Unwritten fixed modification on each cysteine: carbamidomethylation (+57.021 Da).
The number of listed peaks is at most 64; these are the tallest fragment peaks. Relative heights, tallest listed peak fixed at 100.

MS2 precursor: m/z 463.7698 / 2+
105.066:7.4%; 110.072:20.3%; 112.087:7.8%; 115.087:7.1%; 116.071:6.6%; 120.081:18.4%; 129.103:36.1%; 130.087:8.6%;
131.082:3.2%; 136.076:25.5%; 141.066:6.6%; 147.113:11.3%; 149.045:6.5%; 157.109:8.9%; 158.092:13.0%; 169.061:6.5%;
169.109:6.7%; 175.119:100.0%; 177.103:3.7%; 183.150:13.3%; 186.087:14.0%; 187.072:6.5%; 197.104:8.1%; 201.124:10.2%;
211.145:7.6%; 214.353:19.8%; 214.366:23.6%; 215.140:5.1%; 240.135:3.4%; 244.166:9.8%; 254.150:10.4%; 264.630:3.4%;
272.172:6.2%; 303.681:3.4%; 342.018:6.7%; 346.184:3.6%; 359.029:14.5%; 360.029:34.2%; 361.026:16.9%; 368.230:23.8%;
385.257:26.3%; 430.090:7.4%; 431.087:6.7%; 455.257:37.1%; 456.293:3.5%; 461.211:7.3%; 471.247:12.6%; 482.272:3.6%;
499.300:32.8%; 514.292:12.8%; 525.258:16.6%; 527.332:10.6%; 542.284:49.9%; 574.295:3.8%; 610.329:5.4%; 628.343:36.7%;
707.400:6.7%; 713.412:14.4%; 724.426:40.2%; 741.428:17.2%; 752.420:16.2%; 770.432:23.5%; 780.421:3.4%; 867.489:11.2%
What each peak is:
112.087,R-NH3 immonium
157.109,y1-H2O
158.092,y1-NH3
175.119,y1
197.104,b2-NH3
240.135,AAP internal
368.230,y3-NH3
385.257,y3
455.257,parent-NH3^2
456.293,y4
471.247,b4
514.292,a5
525.258,b5-NH3
527.332,y5
542.284,b5
713.412,y6
724.426,a7
752.420,b7
770.432,y7
Top hit: RGWAAPIR
Assignment confidence: 0.99
Chemical formula: C42H67N15O9 | Calculated mass: 925.5246 Da | Share of listed intensity explained: 45% | Protein: Haloacid dehalogenase-like hydrolase domain-containing 5 (HDHD5, Q9BXW7) | Residues: 299-306 | Organism: Homo sapiens

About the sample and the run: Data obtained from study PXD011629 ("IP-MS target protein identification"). Experimental condition: material: SDS-PAGE gel band of immunoprecipitate; treatment: immunoprecipitation with monoclonal antibody; extract: antibody pull-down, in-gel digest. Digest: trypsin. Dissociation method: HCD.